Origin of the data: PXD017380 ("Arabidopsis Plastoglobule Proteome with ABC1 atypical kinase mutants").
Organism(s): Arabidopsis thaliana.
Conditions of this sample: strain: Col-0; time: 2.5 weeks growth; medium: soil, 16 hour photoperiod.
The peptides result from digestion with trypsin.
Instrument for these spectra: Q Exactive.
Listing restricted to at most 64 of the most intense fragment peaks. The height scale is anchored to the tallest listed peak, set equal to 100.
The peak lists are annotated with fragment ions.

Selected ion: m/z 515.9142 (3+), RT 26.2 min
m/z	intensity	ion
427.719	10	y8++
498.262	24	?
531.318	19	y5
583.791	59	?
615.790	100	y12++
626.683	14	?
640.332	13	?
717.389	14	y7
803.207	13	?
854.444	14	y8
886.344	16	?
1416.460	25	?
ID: DSLSM[Oxidation]AAHADGEVVK
Conf.: strong
Calculated monoisotopic mass: 1544.7141 Da
Error: +4.3 ppm
Cleavages seen: 4 of 14
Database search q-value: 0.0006
Observed mass: 1544.721 Da
Stretches of unproven order: D1-L3, S4-A7, A9-D10, G11-K15